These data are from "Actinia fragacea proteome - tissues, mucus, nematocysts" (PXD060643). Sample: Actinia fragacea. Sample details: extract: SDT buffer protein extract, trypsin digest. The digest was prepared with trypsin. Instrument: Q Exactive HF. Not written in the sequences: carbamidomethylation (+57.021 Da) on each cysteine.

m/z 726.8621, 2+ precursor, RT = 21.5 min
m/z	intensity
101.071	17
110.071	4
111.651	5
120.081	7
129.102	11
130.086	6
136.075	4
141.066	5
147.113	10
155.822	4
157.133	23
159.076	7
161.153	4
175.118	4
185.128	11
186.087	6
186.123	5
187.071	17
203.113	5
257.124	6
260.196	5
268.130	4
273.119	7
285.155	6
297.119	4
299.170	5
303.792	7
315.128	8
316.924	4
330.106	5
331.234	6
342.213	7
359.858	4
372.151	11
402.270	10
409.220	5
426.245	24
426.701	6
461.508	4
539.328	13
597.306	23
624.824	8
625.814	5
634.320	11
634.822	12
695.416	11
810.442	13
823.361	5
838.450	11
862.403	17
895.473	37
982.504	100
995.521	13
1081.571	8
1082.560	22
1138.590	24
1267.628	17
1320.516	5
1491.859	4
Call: GEQGVSGIQGNPGPR
Estimated probability: 99%
Modified residues: none | Formula: C59H97N21O22 | Monoisotopic mass: 1451.7117 Da | Precursor mass error: -1.4 ppm | Intensity explained: 50% | Precursor neutral mass: 1451.710 Da
Peaks accounted for:
Imm-Q	101.071
a2+	159.076
y1+	175.118
int(QG)	186.087
b2+	187.071
int(QGV)	285.155
b3-H2O+	297.119
int(GIQ)	299.170
b3+	315.128
b4+	372.151
y4-NH3+	409.220
y4+	426.245
y6+	597.306
y13-H2O++	624.824
y8+	838.450
y9+	895.473
y10+	982.504
y11+	1081.571
y12+	1138.590